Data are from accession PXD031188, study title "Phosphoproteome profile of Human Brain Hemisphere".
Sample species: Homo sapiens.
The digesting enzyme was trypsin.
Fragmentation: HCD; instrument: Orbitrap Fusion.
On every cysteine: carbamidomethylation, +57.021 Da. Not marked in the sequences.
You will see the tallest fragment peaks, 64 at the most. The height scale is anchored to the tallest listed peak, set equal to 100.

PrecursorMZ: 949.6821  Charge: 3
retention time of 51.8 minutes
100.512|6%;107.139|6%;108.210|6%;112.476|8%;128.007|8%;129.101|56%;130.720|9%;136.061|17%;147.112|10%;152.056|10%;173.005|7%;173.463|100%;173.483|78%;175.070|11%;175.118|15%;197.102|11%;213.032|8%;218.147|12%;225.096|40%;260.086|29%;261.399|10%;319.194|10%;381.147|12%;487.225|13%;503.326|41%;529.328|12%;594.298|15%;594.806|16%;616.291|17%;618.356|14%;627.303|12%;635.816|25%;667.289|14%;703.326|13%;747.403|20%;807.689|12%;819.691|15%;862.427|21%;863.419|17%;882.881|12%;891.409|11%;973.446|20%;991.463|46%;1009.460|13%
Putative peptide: SDGVKESS[Phospho]ES[Phospho]T[Phospho]NTT[Phospho]IEDEDTKVR (prob. 20%); or SDGVKESS[Phospho]ES[Phospho]TNT[Phospho]T[Phospho]IEDEDTKVR (prob. 15%); or SDGVKESSES[Phospho]T[Phospho]NT[Phospho]T[Phospho]IEDEDTKVR (prob. 10%); or SDGVKESS[Phospho]EST[Phospho]NT[Phospho]T[Phospho]IEDEDTKVR (prob. 10%); or something unlisted (prob. 45%)
Fragment matches, taking the likeliest candidate:
175.118: y1
503.326: y4
618.356: y5
747.403: y6
862.427: y7
991.463: y8
260.086: b3
616.291: b6
703.326: b7
973.446: y8-H2O
487.225: y8-H2O^2+
594.298: y10-H3PO4^2+
175.070: a2